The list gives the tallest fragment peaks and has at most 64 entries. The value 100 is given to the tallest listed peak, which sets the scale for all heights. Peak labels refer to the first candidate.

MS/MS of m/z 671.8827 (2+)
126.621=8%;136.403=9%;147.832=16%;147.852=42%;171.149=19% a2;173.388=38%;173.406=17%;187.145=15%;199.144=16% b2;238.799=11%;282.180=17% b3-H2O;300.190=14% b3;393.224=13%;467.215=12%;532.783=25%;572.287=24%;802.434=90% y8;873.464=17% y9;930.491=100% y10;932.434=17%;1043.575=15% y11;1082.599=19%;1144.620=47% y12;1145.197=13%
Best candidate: VVTIGAPVSGSIDK
Conf.: 0.90
Formula: C59H103N15O20; Theoretical neutral mass: 1341.7504 Da; Share of listed intensity explained: 55%; Bonds covered: 5 of 13; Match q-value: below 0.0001; Source protein: Dihydrolipoamide acetyltransferase component of pyruvate dehydrogenase complex (pdhC2, A0A0D8FX82); Position in protein: 43-56; Cleavage: one end was not made by the enzyme

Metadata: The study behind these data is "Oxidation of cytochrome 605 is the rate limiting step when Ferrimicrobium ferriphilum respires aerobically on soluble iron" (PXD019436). The sample was obtained from Ferrimicrobium acidiphilum DSM 19497. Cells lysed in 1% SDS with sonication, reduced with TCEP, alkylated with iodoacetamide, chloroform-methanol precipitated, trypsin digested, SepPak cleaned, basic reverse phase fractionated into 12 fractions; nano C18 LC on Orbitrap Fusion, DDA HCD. Sample details: run type: fraction series; strain: DSM 19497; material: cells; fraction: basic reverse phase fraction 10. Protein cleavage by trypsin. Acquired on Orbitrap Fusion with HCD.